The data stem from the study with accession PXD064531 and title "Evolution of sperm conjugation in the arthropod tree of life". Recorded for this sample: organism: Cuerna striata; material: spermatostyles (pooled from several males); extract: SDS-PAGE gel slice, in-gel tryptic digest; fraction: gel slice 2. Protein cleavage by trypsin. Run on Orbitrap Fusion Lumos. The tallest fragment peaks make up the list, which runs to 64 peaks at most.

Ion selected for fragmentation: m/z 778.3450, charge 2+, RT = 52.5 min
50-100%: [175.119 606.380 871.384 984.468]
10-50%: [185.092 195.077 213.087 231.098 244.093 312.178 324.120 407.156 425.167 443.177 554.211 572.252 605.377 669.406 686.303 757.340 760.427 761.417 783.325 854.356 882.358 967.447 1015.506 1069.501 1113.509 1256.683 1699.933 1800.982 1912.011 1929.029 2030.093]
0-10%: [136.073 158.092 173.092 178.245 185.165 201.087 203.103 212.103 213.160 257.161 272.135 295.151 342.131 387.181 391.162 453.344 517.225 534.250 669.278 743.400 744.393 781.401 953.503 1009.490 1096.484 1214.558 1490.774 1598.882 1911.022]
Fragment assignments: y1-NH3 = 158.092, y1 = 175.119, a2 = 185.092, b2-H2O = 195.077, internal TE-CO = 203.103, b2 = 213.087, internal TE = 231.098, internal NE = 244.093, y2-NH3 = 295.151, y2 = 312.178, b3-H2O = 324.120, b3 = 342.131, b4-H2O = 425.167, b4 = 443.177, b5-H2O = 554.211, y5-NH3 = 669.278, y5 = 686.303, y6 = 757.340, y7-NH3 = 854.356, y7 = 871.384, y8-NH3 = 967.447, y8 = 984.468, y9-NH3 = 1096.484, y9 = 1113.509, y10 = 1214.558
First choice: (-17.03)-QTETELNANEMHR [secure, 99%]
Monoisotopic mass: 1554.6733 Da
Precursor error: +1.4 ppm
Explained intensity: 50%
Cleavages seen: 9 of 12
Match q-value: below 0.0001
Observed mass: 1554.675 Da